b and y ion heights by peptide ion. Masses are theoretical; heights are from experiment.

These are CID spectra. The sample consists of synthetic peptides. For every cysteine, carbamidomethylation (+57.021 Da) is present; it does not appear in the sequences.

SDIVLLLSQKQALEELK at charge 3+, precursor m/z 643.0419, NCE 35
-----
- "806.488","100" <y(14)++>
- "756.953","87" <y(13)++>
- "863.030","67" <y(15)++>
- "587.327","62" <y(10)++>
- "700.411","50" <y(12)++>
- "631.366","45" <y(5)>
- "613.361","37" <b(11)++>
- "754.471","36" <b(7)>
- "702.403","25" <y(6)>
- "528.303","21" <b(5)>
- "543.811","19" <y(9)++>
- "415.219","18" <b(4)>
- "316.150","16" <b(3)>
- "518.282","16" <y(4)>
- "830.462","13" <y(7)>
- "834.464","12" <b(15)++>
- "479.782","10" <y(8)++>
- "549.332","9" <b(10)++>
- "648.880","8" <b(12)++>
- "705.422","8" <b(13)++>
- "841.503","8" <b(8)>
- "891.006","8" <b(16)++>
- "769.943","7" <b(14)++>
- "415.735","6" <y(7)++>
- "389.239","4" <y(3)>
- "1097.656","4" <b(10)>
- "203.066","3" <b(2)>
- "260.197","2" <y(2)>
- "920.543","2" <y(16)++>
- "969.562","2" <b(9)>
- "351.705","1" <y(6)++>
- "958.557","1" <y(8)>
- "1296.752","1" <b(12)>
-----

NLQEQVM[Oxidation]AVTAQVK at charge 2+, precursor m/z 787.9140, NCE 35
-----
- "546.325","100" <y(5)>
- "674.350","62" <y(12)++>
- "863.466","61" <y(8)>
- "1029.503","52" <b(9)>
- "1219.635","45" <y(11)>
- "962.534","41" <y(9)>
- "1090.593","33" <y(10)>
- "716.430","30" <y(7)>
- "445.277","25" <y(4)>
- "712.362","23" <b(6)>
- "645.393","21" <y(6)>
- "356.193","17" <b(3)>
- "1201.588","16" <b(11)>
- "374.240","15" <y(3)>
- "1130.551","15" <b(10)>
- "730.893","12" <y(13)++>
- "1428.715","12" <b(13)>
- "485.235","11" <b(4)>
- "1329.647","10" <b(12)>
- "859.398","9" <b(7)>
- "930.435","9" <b(8)>
- "613.294","8" <b(5)>
- "1347.694","8" <y(12)>
- "246.181","5" <y(2)>
- "228.134","2" <b(2)>
- "358.719","1" <y(7)++>
-----

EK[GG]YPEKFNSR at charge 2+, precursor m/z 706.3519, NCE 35
-----
- "877.453","100" <y(7)>
- "1040.516","46" <y(8)>
- "535.251","38" <b(3)>
- "641.831","29" <y(9)++>
- "523.262","22" <y(4)>
- "651.357","21" <y(5)>
- "372.188","14" <b(2)>
- "520.762","11" <y(8)++>
- "376.194","7" <y(3)>
- "632.304","4" <b(4)>
- "780.400","4" <y(6)>
- "761.346","3" <b(5)>
- "262.151","2" <y(2)>
- "439.230","2" <y(7)++>
- "1036.510","2" <b(7)>
- "1237.585","2" <b(9)>
- "326.182","1" <y(5)++>
- "889.441","1" <b(6)>
- "1150.553","1" <b(8)>
-----